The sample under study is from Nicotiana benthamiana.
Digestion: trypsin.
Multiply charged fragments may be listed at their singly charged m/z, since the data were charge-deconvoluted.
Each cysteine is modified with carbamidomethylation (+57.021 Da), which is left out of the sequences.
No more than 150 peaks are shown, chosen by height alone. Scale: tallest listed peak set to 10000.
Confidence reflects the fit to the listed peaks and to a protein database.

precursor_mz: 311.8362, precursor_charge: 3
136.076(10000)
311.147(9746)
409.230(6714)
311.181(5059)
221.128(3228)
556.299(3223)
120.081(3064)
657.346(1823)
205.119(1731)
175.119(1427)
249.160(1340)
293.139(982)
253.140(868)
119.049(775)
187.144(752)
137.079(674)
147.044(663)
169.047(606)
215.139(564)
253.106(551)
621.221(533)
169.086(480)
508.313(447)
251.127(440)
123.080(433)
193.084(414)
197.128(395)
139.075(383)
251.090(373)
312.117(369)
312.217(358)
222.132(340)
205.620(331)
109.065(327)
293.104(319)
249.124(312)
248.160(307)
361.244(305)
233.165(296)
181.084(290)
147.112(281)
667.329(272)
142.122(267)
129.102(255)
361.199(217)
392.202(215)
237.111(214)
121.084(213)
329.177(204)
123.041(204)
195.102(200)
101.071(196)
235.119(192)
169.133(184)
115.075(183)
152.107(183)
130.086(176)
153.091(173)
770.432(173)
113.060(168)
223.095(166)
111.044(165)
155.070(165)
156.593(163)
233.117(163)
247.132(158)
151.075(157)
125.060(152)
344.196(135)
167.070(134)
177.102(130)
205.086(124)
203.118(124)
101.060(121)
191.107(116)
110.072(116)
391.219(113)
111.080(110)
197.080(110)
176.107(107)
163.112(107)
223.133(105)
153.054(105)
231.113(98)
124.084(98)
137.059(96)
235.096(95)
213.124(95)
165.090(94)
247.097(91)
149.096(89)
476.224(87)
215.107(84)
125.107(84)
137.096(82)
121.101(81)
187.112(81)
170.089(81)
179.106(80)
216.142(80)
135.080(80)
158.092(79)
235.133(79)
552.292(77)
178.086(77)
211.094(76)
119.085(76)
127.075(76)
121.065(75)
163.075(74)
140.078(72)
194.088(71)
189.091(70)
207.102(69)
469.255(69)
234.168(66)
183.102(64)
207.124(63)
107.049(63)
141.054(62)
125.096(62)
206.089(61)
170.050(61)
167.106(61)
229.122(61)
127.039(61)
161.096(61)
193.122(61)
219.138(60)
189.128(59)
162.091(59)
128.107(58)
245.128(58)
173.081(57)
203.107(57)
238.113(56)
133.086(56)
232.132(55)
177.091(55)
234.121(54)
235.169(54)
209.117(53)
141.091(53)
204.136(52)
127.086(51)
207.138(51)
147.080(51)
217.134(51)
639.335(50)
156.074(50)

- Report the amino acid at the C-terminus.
  R, arginine.

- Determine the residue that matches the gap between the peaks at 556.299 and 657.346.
  The two peaks differ by 101.047; this matches threonine (T), residue mass 101.048.

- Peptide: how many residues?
  7 residues.

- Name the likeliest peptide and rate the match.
  #1 YLTFPHR [secure]

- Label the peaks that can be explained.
  110.07 = immonium H, 120.08 = immonium F, 121.08 = immonium F iso1, 136.08 = immonium Y, 137.08 = immonium Y iso1, 156.59 = y2++, 158.09 = y1-NH3, 175.12 = y1, 187.14 = int(LT-CO), 197.13 = int(LT-H2O), 205.12 = y3++, 205.62 = y3++ iso1, 207.12 = int(PH-CO), 215.14 = int(LT), 216.14 = int(LT) iso1, 217.13 = int(FP-CO), 221.13 = int(TF-CO), 222.13 = int(TF-CO) iso1, 223.13 = int(TF-CO) iso2, 231.11 = int(TF-H2O), 235.12 = int(PH), 245.13 = int(FP), 249.12 = int(TF), 249.16 = a2, 329.18 = y5++, 391.22 = y3-H2O, 392.20 = y3-NH3, 409.23 = y3, 556.30 = y4, 639.34 = y5-H2O, 657.35 = y5, 770.43 = y6

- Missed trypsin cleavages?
  None present.

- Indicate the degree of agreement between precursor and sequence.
  Expected m/z 311.8362; deviation -0.1 ppm.

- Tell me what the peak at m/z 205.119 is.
  m/z 205.119 is due to y3++, that is, the last 3 residues (PHR), charge 2+.

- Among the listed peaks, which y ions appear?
  y1, y2, y3, y4, y5 and y6.